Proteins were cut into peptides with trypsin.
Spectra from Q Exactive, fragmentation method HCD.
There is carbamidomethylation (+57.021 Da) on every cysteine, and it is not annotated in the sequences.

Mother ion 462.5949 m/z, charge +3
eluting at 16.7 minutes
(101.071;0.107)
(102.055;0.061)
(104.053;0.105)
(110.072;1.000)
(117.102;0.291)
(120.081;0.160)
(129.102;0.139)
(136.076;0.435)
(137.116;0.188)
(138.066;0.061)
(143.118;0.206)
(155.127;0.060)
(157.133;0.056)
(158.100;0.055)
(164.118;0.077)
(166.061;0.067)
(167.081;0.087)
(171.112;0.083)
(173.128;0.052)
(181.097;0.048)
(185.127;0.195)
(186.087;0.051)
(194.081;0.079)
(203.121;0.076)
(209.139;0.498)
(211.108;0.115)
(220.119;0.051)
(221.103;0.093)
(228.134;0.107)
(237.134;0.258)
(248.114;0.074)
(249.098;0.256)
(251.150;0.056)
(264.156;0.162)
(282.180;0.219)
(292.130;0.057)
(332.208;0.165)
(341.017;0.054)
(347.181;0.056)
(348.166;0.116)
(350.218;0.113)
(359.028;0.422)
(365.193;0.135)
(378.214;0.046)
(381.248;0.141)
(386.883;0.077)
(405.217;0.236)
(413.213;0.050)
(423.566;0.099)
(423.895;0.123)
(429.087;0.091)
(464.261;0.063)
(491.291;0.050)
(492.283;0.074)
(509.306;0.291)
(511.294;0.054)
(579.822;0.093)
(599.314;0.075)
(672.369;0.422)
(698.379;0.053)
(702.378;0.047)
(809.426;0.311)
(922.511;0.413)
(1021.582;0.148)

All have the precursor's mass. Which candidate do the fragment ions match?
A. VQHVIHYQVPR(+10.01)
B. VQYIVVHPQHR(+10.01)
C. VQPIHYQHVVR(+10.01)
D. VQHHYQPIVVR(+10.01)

(A)
Series b and y, matched ions: 14 for A, 3 for B, 3 for C and 6 for D.

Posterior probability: 0.99
Annotated peaks: 110.072 [immonium H], 209.139 [HV-28 internal], 136.076 [immonium Y], 672.369 [y5], 922.511 [y7], 809.426 [y6], 509.306 [y4], 237.134 [HV internal], 405.217 [y6^2], 282.180 [y2], 185.127 [y1], 1021.582 [y8], 381.248 [y3], 365.193 [b3], 348.166 [b3-17], 211.108 [b2-17], 350.218 [HVI internal], 228.134 [b2], 101.071 [immonium Q], 579.822 [y9^2], 386.883 [y9^3], 492.283 [y4-17], 464.261 [b4], 292.130 [YQ internal], 251.150 [IH internal], 347.181 [b3-18], 511.294 [y8^2]